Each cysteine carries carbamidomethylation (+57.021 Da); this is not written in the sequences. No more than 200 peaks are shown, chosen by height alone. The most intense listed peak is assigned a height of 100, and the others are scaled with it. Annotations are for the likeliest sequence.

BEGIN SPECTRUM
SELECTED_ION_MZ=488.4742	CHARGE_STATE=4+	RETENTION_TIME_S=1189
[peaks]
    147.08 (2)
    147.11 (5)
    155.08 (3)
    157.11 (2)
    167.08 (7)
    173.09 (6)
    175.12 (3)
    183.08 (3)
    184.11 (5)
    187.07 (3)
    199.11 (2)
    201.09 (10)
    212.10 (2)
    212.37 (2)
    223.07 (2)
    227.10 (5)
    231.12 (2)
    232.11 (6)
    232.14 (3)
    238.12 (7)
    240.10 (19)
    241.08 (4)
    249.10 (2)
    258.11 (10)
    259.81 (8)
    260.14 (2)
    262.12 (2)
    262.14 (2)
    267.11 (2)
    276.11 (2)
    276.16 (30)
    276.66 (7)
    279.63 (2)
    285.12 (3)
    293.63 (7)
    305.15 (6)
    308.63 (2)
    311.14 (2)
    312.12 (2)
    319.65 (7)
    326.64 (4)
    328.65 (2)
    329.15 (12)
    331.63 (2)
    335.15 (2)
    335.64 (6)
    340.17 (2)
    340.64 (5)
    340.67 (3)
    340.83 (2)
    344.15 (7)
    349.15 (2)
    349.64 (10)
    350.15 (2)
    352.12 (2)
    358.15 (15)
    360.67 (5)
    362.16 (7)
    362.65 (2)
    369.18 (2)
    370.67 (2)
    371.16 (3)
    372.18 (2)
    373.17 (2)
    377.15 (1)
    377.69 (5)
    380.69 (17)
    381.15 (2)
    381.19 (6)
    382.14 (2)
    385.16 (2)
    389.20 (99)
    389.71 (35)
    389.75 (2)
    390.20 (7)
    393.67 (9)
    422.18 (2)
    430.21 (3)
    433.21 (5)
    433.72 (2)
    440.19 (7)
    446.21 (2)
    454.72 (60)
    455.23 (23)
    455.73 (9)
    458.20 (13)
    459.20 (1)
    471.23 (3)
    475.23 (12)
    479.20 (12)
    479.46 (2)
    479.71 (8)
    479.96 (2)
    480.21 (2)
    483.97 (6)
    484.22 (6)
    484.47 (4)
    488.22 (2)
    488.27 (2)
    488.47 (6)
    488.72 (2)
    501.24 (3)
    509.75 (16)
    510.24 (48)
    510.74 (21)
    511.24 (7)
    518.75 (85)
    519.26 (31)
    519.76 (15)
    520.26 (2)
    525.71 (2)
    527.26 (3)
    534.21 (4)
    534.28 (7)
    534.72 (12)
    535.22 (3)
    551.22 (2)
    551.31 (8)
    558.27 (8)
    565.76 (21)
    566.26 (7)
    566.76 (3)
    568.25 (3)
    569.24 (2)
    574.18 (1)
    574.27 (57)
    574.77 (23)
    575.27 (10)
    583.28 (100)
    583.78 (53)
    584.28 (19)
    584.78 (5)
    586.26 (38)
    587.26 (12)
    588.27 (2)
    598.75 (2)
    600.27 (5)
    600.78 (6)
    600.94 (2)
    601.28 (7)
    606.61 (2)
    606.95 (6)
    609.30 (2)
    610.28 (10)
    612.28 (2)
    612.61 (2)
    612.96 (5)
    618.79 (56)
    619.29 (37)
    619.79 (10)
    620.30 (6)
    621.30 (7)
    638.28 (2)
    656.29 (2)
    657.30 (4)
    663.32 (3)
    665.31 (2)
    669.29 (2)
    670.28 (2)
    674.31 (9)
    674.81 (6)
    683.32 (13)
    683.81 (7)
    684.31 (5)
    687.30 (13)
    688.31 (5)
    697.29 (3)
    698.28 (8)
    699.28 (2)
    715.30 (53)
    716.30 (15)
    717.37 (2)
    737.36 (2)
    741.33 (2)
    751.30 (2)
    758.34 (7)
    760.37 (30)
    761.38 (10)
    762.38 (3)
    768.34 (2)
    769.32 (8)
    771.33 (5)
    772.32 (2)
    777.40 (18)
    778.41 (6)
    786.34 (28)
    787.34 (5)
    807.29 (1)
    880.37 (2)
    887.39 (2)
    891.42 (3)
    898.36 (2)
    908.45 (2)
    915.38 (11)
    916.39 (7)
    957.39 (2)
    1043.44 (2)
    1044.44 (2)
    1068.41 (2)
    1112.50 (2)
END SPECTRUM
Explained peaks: 175.12 [y1], 232.14 [y2], 551.31 [y4], 276.16 [y4++], 340.67 [y5++], 777.40 [y6], 389.20 [y6++], 259.81 [y6+++], 908.45 [y7], 454.72 [y7++], 518.75 [y8++], 583.28 [y9++], 618.79 [y10++], 683.32 [y11++], 612.61 [y15+++], 458.20 [b4], 586.26 [b5], 293.63 [b5++], 715.30 [b6], 358.15 [b6++], 786.34 [b7], 393.67 [b7++], 915.38 [b8], 1043.44 [b9], 157.11 [y1-H2O], 534.28 [y4-NH3], 663.32 [y5-NH3], 760.37 [y6-NH3], 380.69 [y6-NH3++], 891.42 [y7-NH3], 446.21 [y7-NH3++], 509.75 [y8-H2O++], 510.24 [y8-NH3++], 574.27 [y9-H2O++], 610.28 [y10-NH3++], 674.31 [y11-H2O++], 440.19 [b4-H2O], 568.25 [b5-H2O], 569.24 [b5-NH3], 285.12 [b5-NH3++], 697.29 [b6-H2O], 698.28 [b6-NH3], 349.15 [b6-H2O++], 349.64 [b6-NH3++], 768.34 [b7-H2O], 769.32 [b7-NH3], 385.16 [b7-NH3++], 880.37 [b15-NH3++], 430.21 [a4], 558.27 [a5], 687.30 [a6], 758.34 [a7], 887.39 [a8], 483.97 [prec-H2O++++], 484.22 [prec-NH3++++], 488.47 [prec++++], 173.09 [internal EA-CO], 183.08 [internal EA-H2O], 199.11 [internal PE-CO], 201.09 [internal EA], 227.10 [internal PE], 240.10 [internal EQ-H2O], 258.11 [internal EQ], 471.23 [internal GREQ], 276.66 [y4++ 13C], 350.15 [b6-NH3++ 13C], 381.19 [y6-NH3++ 13C], 389.71 [y6++ 13C], 390.20 [y6++ 13C2], 455.23 [y7++ 13C], 455.73 [y7++ 13C2], 459.20 [b4 13C], 484.47 [prec-NH3++++ 13C], 488.72 [prec++++ 13C], 510.74 [y8-NH3++ 13C], 511.24 [y8-NH3++ 13C2], 519.26 [y8++ 13C], 519.76 [y8++ 13C2], 520.26 [y8++ 13C3], 574.77 [y9-H2O++ 13C], 575.27 [y9-H2O++ 13C2], 583.78 [y9++ 13C], 584.28 [y9++ 13C2], 584.78 [y9++ 13C3], 587.26 [b5 13C], 619.29 [y10++ 13C], 619.79 [y10++ 13C2], 620.30 [y10++ 13C3], 674.81 [y11-H2O++ 13C], 683.81 [y11++ 13C], 684.31 [y11++ 13C2], 688.31 [a6 13C], 716.30 [b6 13C], 761.38 [y6-NH3 13C], 762.38 [y6-NH3 13C2], 778.41 [y6 13C], 787.34 [b7 13C], 916.39 [b8 13C], 1044.44 [b9 13C]
Likeliest peptide: DGREQEAEQMPEYRGR
Chance of being right: 99%
Modified residues: none | Calculated monoisotopic mass: 1949.8650 Da | Precursor error: +1.4 ppm | Intensity explained: 80% | Backbone bonds with an ion: 12 of 15 | Protein's organism: Homo sapiens | Observed mass: 1949.868 Da
Probable second peptide in the scan: VKHEDQQQGEDEHQDK (4+), giving 147.11 [y1], 262.14 [y2], 527.26 [y4], 609.30 [b5], 737.36 [b6], 771.33 [y6], 957.39 [y8]

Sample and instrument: Biological source: Homo sapiens. Breast milk peptide extracts analysed by HPLC-high resolution MS/MS on a Q Exactive instrument; peptides matched to bovine milk proteins. Sample details: material: breast milk. Enzyme used for proteolysis: trypsin. Fragmentation = HCD.